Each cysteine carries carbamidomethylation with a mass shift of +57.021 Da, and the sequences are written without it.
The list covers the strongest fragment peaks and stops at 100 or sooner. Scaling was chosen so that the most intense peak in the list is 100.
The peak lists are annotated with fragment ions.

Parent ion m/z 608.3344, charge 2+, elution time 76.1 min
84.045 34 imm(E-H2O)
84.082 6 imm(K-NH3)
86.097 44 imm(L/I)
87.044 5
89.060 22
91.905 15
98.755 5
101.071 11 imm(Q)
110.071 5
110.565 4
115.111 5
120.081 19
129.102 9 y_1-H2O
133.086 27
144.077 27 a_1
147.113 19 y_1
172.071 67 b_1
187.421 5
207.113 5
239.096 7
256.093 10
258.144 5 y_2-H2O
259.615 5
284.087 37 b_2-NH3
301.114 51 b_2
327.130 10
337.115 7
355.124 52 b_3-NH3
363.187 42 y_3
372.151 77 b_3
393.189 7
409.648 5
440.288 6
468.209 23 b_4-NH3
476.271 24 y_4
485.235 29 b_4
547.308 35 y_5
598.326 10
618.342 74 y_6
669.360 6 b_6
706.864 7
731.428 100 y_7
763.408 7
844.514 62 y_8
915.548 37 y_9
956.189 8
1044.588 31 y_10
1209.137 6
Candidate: [Carbamyl]-QEALLAAISEK (high, 99%)
Monoisotopic mass: 1214.6507 Da
Mass error: +2.9 ppm
Precursor neutral mass: 1214.654 Da
Order taken from the database: S9-E10

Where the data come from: The sample originates from Homo sapiens. Recorded for this sample: strain: U2OS; extract: His10-SUMO-2 conjugate purification (denaturing). Proteolysis: trypsin. Which fragmentation method? HCD.